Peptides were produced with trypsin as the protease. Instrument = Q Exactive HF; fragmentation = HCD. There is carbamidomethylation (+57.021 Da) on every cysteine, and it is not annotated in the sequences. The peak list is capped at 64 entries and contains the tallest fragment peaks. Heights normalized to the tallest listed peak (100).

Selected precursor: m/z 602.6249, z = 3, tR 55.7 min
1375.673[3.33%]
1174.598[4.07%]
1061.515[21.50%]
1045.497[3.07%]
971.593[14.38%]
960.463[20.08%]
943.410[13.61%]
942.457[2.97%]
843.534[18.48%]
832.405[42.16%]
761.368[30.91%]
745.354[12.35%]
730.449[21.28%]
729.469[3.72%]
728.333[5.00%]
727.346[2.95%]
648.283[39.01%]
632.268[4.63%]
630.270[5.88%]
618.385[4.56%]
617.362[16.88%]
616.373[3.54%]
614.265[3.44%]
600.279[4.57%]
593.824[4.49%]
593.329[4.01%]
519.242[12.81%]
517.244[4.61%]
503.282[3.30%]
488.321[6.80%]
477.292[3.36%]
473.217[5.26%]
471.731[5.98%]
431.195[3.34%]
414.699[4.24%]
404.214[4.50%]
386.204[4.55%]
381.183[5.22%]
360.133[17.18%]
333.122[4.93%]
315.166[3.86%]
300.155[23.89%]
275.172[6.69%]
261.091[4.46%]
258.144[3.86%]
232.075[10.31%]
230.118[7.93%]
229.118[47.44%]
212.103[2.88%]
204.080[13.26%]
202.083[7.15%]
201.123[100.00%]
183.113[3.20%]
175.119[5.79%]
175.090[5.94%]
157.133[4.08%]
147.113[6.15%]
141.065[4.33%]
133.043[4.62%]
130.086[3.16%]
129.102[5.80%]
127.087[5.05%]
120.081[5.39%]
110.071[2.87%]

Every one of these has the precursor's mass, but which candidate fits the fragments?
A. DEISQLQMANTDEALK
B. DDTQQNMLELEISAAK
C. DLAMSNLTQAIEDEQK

Option C: DLAMSNLTQAIEDEQK. Matched b and y ions stand at 1 for A, 1 for B and 18 for C.

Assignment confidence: 99%
Fragment assignments: 147.113: y1, 275.172: y2, 404.214: y3, 519.242: y4, 648.283: y5, 761.368: y6, 381.183: y6 2+, 832.405: y7, 960.463: y8, 1061.515: y9, 1174.598: y10, 1375.673: y12, 229.118: b2, 300.155: b3, 431.195: b4, 632.268: b6, 745.354: b7, 1045.497: b10, 129.102: y1-H2O, 130.086: y1-NH3, 258.144: y2-NH3, 386.204: y3-H2O, 630.270: y5-H2O, 942.457: y8-H2O, 471.731: y8-H2O 2+, 614.265: b6-H2O, 727.346: b7-H2O, 728.333: b7-NH3, 201.123: a2, 202.083: int(SN), 315.166: int(SNL), 333.122: int(MSN)
Another precursor seems to contribute: CAQLLESLIR, 2+, precursor 601.83. Ions: 175.119: y1, 232.075: b2, 360.133: b3, 473.217: b4, 488.321: y4, 617.362: y5, 730.449: y6, 843.534: y7, 971.593: y8